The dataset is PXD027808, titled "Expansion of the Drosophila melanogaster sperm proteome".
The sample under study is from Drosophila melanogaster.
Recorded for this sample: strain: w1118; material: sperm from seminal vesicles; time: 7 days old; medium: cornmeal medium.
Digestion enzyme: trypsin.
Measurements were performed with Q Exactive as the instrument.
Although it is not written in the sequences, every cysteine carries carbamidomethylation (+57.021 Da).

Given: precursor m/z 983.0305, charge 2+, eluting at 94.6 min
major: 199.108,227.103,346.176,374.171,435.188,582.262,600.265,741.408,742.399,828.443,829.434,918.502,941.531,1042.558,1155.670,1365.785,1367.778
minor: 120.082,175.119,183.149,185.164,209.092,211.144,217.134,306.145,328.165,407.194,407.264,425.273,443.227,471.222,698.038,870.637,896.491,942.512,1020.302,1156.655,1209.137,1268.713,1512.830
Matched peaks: 175.119 y1 +R, 741.408 y6, 828.443 y7 +S, 941.531 y8 +I, 1042.558 y9 +T, 1155.670 y10 +L, 1268.713 y11 +I, 1365.785 y12 +P, 1512.830 y13 +F, 918.502 y16++ +PPE, 227.103 b2 +EP, 600.265 b5 +PEF, 209.092 b2-H2O, 306.145 b3-H2O, 435.188 b4-H2O, 582.262 b5-H2O, 199.108 a2, 183.149 int PI-CO, 211.144 int PI, 374.171 int PEF, 425.273 int PILT, 471.222 int PPEF, 120.082 imm(F)
Best candidate: EPPEFPILTISPPVSWR
Conf.: high, 99%
Next best: none
Chemical formula: C94H141N21O25
Mass error: +2.9 ppm
Bond coverage: 11 of 16
Protein match: Dynein, axonemal, heavy chain 3, isoform D (Dnah3, Q9VZ77)
Position in protein: 492-508